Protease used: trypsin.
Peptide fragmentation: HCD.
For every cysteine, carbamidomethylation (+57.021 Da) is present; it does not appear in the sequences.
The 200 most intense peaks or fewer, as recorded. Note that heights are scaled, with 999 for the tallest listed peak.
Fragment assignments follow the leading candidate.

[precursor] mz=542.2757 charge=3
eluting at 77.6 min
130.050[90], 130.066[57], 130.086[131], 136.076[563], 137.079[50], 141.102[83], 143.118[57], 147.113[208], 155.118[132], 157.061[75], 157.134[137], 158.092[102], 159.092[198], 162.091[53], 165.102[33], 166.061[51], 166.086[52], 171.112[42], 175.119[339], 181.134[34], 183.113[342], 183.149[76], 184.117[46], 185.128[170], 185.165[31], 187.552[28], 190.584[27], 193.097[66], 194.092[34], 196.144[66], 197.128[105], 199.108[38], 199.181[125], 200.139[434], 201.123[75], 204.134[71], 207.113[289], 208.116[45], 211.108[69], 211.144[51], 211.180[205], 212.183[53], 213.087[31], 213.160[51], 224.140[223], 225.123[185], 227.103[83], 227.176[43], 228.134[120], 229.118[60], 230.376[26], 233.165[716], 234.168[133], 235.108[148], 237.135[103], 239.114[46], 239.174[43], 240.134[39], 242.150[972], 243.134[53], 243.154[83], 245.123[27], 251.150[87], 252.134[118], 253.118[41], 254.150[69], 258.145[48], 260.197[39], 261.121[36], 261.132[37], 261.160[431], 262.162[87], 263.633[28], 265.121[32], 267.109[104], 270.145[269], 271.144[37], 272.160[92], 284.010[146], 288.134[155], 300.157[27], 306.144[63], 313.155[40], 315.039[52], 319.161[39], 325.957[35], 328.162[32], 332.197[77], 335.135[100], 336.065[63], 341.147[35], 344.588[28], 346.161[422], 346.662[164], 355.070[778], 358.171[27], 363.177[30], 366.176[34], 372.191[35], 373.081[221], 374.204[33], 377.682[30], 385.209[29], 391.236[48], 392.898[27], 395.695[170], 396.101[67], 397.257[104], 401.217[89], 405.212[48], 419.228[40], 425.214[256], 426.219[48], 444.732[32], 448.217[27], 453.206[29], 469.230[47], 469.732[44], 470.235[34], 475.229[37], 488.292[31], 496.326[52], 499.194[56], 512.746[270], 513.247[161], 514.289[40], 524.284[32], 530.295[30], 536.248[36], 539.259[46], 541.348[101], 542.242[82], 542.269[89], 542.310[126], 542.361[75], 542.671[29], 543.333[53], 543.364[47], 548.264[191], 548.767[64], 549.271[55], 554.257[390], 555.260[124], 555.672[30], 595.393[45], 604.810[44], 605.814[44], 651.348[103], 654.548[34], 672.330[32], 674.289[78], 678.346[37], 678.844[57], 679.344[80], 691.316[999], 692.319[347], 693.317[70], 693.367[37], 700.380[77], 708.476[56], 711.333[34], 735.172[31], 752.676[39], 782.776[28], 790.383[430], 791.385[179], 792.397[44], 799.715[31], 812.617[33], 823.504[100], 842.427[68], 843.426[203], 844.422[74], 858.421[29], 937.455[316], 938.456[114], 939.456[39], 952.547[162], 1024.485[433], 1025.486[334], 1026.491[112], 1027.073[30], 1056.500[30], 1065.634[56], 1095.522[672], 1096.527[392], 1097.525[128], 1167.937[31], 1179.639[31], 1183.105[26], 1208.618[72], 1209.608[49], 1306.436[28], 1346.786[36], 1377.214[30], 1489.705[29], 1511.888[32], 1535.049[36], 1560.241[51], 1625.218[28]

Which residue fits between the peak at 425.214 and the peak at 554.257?
The match is glutamate (E): gap 129.043, residue mass 129.043.

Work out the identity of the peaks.
- 175.119: y1 +R
- 425.214: y3 +YS
- 554.257: y4 +E
- 691.316: y5 +H
- 346.161: y5(2+)
- 790.383: y6 +V
- 395.695: y6(2+)
- 937.455: y7 +F
- 469.230: y7(2+)
- 1024.485: y8 +S
- 512.746: y8(2+)
- 1095.522: y9 +A
- 548.264: y9(2+)
- 604.810: y10(2+) +L
- 678.346: y11(2+) +F
- 157.061: b1 +[+42.0106]-N
- 270.145: b2 +I
- 530.295: b4 +FL
- 158.092: y1-NH3
- 245.123: y2-NH3
- 536.248: y4-H2O
- 674.289: y5-NH3
- 539.259: y9-H2O(2+)
- 252.134: b2-H2O
- 253.118: b2-NH3
- 242.150: a2
- 157.134: LA-CO internal
- 185.128: LA internal
- 207.113: SF-CO internal
- 233.165: IF-CO internal
- 235.108: SF internal
- 237.135: VH internal
- 239.114: HE-CO internal
- 254.150: LAS-H2O internal
- 261.160: IF internal
- 267.109: HE internal
- 272.160: LAS internal
- 288.134: ASF-H2O internal
- 306.144: ASF internal
- 332.197: FLA internal
- 366.176: VHE internal
- 405.212: ASFV internal
- 419.228: FLAS internal
- 513.247: FVHE internal
- 136.076: Imm-Y
- 137.079: Imm-Y+i
- 208.116: SF-CO internal+i
- 234.168: IF-CO internal+i
- 243.154: a2+i
- 262.162: IF internal+i
- 346.662: y5(2+)+i
- 426.219: y3+i
- 469.732: y7(2+)+i
- 470.235: y7(2+)+2i
- 548.767: y9(2+)+i
- 549.271: y9(2+)+2i
- 555.260: y4+i
- 678.844: y11(2+)+i
- 679.344: y11(2+)+2i
- 692.319: y5+i
- 693.317: y5+2i
- 791.385: y6+i
- 938.456: y7+i
- 939.456: y7+2i
- 1025.486: y8+i
- 1026.491: y8+2i
- 1096.527: y9+i
- 1097.525: y9+2i

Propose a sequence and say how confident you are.
[+42.0106]-NIFLASFVHEYSR 99%

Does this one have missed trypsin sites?
Missed cleavages: none.

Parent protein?
Alpha-fetoprotein (AFP, P02771), residues 348 to 360.

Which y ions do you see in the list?
y1, y3, y4, y5, y6, y7, y8, y9, y10 and y11.

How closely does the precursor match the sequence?
Calculated m/z: 542.2755; error: +0.4 ppm.